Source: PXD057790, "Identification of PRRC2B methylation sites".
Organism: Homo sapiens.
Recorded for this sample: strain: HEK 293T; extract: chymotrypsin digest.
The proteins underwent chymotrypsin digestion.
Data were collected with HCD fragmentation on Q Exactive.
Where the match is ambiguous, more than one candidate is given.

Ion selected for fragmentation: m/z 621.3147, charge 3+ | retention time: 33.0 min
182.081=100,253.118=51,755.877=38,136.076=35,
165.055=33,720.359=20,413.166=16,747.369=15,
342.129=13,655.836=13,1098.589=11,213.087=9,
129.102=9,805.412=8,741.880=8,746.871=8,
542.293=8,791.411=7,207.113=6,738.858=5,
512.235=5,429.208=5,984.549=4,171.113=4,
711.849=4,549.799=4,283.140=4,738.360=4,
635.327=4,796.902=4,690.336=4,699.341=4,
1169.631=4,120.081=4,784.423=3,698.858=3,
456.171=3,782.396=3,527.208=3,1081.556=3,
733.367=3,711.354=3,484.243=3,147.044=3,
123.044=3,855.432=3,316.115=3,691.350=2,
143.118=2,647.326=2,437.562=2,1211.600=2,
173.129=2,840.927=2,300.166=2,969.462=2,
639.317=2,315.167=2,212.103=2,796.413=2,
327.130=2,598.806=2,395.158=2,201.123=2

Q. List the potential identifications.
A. NGKELNKSINPDEAVAY
How sure: 99%

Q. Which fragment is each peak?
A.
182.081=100 y1,253.118=51 y2,755.877=38 b14++,136.076=35 immonium Y,
165.055=33 none,720.359=20 b13++,413.166=16 PDEA internal,747.369=15 b14-NH3++,
342.129=13 PDE internal,655.836=13 b12++,1098.589=11 b10,213.087=9 PD internal,
129.102=9 none,805.412=8 b15++,741.880=8 none,746.871=8 b14-H2O++,
542.293=8 b5,791.411=7 none,207.113=6 none,738.858=5 none,
512.235=5 PDEAV internal,429.208=5 b4,984.549=4 b9,171.113=4 AV internal,
711.849=4 b13-NH3++,549.799=4 b10++,283.140=4 b3-NH3,738.360=4 none,
635.327=4 none,796.902=4 b15-NH3++,690.336=4 none,699.341=4 none,
1169.631=4 none,120.081=4 none,784.423=3 none,698.858=3 none,
456.171=3 NPDE internal,782.396=3 none,527.208=3 none,1081.556=3 b10-NH3,
733.367=3 none,711.354=3 b13-H2O++,484.243=3 none,147.044=3 none,
123.044=3 none,855.432=3 none,316.115=3 DEA internal,691.350=2 none,
143.118=2 AV-CO internal,647.326=2 b12-NH3++,437.562=2 none,1211.600=2 none,
173.129=2 SI-CO internal,840.927=2 b16++,300.166=2 b3,969.462=2 none,
639.317=2 none,315.167=2 GKE internal,212.103=2 NP internal,796.413=2 b15-H2O++,
327.130=2 NPD internal,598.806=2 none,395.158=2 none,201.123=2 SI internal

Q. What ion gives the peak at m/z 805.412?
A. m/z 805.412 is due to b15++, that is, the first 15 residues (NGKELNKSINPDEAV), charge 2+.

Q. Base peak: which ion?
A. m/z 182.081 is assigned as y1, that is, the last residue (Y), charge 1+.

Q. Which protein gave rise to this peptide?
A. Heat shock-related 70 kDa protein 2 (HSPA2, P54652), residues 358 to 374 (not unique: other genes encoding it, 2).

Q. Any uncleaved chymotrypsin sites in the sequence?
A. 1 left uncut: after L5.